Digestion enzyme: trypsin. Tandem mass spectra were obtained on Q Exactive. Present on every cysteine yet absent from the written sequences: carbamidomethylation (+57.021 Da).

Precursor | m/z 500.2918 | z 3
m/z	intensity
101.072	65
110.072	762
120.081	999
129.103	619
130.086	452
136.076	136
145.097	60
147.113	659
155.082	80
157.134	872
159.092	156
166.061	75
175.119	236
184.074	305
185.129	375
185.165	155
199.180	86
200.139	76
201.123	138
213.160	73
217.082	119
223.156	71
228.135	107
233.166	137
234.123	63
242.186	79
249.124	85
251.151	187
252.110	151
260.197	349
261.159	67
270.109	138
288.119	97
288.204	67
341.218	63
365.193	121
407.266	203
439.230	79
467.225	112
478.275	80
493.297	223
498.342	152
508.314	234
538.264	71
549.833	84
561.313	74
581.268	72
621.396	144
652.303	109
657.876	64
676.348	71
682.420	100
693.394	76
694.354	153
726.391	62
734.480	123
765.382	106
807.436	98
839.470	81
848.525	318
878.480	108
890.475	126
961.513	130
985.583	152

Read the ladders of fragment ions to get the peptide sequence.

With m/z 500.2918 and charge 3+, the precursor has a neutral mass of 1497.854 Da.

With water plus a proton (19.018) as the starting point, the y ladder from the C-terminus reads:
y1 147.113: +128.095 = K
y2 260.197: +113.084 = L/I
y3 407.266: +147.069 = F
y4 508.314: +101.048 = T
y5 621.396: +113.082 = L/I
y6 734.480: +113.084 = L/I
y7 848.525: +114.045 = N
y8 985.583: +137.058 = H
What remains between the final y ion and the whole peptide (MH+)? 513.28 = an unread stretch

b ladder (N-terminus first), start = proton (1.007):
b2 185.129: +184.122 = maybe A + L/I; order not shown
b(n) 878.480: +693.351 = an unread stretch

Given the precursor mass, the b ion at 185.129 and the y ion at 985.583 break bonds that are 329.16 apart: an unread stretch

The steps fix [184.122 Da][329.16 Da]HNLLTFLK, where a mass stands for residues that they leave open. L is written for L/I.

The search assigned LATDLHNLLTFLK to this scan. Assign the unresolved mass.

LA accounts for the 184.122 gap (calc. 184.121).
TDL accounts for the 329.16 gap (calc. 329.159).
The whole peptide comes to 1497.856 Da, against 1497.854 measured.

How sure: 99%
Fragment matches: 120.081 imm(F), 157.134 a2, 110.072 imm(H), 147.113 y1, 129.103 y1-H2O, 130.086 y1-NH3, 185.129 b2, 260.197 y2, 848.525 y7, 508.314 y4, 493.297 y8(2+), 407.266 y3, 251.151 int. LH, 985.583 y8, 252.110 int. HN, 621.396 y5, 270.109 int. ATD-H2O, 233.166 int. FL-CO, 734.480 y6, 365.193 int. LHN, 217.082 int. TD, 467.225 int. TDLH, 878.480 b8, 228.135 int. NL, 288.119 int. ATD, 249.124 int. TF, 549.833 y9(2+), 478.275 int. LHNL, 242.186 y2-H2O, 200.139 int. NL-CO, 693.394 y12(2+), 223.156 int. LH-CO, 261.159 int. FL, 657.876 y11(2+), 341.218 int. NLL